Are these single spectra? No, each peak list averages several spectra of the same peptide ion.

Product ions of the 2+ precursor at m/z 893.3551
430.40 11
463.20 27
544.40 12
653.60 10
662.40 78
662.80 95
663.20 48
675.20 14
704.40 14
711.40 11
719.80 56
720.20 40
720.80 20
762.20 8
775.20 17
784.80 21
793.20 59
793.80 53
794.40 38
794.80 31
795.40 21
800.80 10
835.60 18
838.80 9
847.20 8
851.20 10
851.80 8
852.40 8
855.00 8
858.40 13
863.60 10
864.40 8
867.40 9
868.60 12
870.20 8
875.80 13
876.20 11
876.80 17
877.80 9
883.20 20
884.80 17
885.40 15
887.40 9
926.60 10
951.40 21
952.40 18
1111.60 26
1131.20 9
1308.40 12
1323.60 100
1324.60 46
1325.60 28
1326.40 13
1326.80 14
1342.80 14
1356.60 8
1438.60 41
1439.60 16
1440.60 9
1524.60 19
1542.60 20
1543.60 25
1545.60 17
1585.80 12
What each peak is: 430.40 y3+, 544.40 y4+, 704.40 y5+, 951.40 y7+, 1111.60 y8+, 1323.60 y10+, 662.40 y10++, 1438.60 y11+, 719.80 y11++, 1585.80 y12+, 793.20 y12++, 463.20 b4+, 675.20 b6+, 835.60 b7+, 1356.60 b11+, 1542.60 b12+, 1524.60 b12-H2O+, 1324.60 y10+ M+1, 1439.60 y11+ M+1
Potential peptides: {"TVFDPDC(cam)SC(cam)C(cam)NWPK": 0.99}
Formula: C75H108N20O25S3; Calculated monoisotopic mass: 1784.6957 Da; Bonds covered: 9 of 13; Residues whose order the peaks leave open: T1-V2, P5-D6, S8-C9, P13-K14

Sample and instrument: Species sampled: Danio rerio. Fragmentation technique: CID. Expect fragment mass errors of up to 0.5 m/z.